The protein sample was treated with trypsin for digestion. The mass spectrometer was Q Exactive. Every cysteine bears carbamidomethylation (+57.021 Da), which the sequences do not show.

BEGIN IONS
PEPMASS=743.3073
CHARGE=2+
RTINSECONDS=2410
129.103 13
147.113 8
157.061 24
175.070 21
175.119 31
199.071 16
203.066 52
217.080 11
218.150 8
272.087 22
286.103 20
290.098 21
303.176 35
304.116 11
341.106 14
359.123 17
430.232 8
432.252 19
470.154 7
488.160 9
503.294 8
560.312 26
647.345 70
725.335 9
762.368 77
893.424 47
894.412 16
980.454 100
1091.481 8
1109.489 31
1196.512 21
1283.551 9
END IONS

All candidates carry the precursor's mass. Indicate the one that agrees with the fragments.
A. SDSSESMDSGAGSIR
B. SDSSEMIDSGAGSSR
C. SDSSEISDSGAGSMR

Final answer: A, SDSSESMDSGAGSIR.

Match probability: 99%
Peak annotations: 175.070 a2+, 175.119 y1+, 199.071 int. SE-H2O, 203.066 b2+, 217.080 int. SE, 272.087 b3-H2O+, 286.103 int. SSE-H2O, 290.098 b3+, 304.116 int. SSE, 359.123 b4-H2O+, 432.252 y4+, 488.160 b5-H2O+, 503.294 y5+, 560.312 y6+, 647.345 y7+, 762.368 y8+, 893.424 y9+, 980.454 y10+, 1091.481 y11-H2O+, 1109.489 y11+, 1196.512 y12+, 1283.551 y13+